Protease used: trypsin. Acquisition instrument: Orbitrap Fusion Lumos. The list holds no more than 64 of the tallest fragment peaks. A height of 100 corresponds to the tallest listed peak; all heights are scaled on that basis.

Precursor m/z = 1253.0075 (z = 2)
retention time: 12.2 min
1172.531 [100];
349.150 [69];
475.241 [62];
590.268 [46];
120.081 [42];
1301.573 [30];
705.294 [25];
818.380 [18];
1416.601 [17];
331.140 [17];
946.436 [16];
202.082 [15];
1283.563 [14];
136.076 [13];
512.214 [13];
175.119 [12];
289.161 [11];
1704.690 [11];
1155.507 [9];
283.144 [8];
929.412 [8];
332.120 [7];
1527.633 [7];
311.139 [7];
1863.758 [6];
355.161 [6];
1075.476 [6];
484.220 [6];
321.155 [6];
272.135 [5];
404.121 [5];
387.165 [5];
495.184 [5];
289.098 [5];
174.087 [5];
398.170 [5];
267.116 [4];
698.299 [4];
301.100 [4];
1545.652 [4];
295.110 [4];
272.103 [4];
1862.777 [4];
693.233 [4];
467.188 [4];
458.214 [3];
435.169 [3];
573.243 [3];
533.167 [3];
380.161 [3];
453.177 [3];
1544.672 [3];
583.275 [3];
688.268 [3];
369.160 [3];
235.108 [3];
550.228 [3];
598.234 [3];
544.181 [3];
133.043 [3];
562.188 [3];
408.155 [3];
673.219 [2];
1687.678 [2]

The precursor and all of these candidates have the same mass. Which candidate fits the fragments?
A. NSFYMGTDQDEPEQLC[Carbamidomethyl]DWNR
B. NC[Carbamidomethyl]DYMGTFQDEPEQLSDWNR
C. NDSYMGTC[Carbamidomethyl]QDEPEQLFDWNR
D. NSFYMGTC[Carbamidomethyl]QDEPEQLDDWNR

Option: D; peptide: NSFYMGTC[Carbamidomethyl]QDEPEQLDDWNR.

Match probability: 99%
Peak identities: immonium F at 120.081, immonium C(cam) at 133.043, immonium Y at 136.076, a2 at 174.087, y1 at 175.119, b2 at 202.082, internal-SF at 235.108, internal-YM-CO at 267.116, y2-NH3 at 272.135, internal-FY-CO at 283.144, internal-C[Carbamidomethyl]Q at 289.098, y2 at 289.161, internal-YM at 295.110, internal-FY at 311.139, a3 at 321.155, b3-H2O at 331.140, b3-NH3 at 332.120, b3 at 349.150, internal-PEQ at 355.161, internal-SFY-H2O at 380.161, internal-SFY at 398.170, internal-C[Carbamidomethyl]QD at 404.121, internal-YMGT at 453.177, y3-NH3 at 458.214, y3 at 475.241, a4 at 484.220, b4-NH3 at 495.184, b4 at 512.214, internal-C[Carbamidomethyl]QDE at 533.167, y4-NH3 at 573.243, internal-PEQLD at 583.275, y4 at 590.268, y5-NH3 at 688.268, internal-PEQLDD at 698.299, y5 at 705.294, y6 at 818.380, y7-NH3 at 929.412, y7 at 946.436, y8 at 1075.476, y9-NH3 at 1155.507, y9 at 1172.531, y10-H2O at 1283.563, y10 at 1301.573, y11 at 1416.601, y12-NH3 at 1527.633, y12 at 1544.672, y13 at 1704.690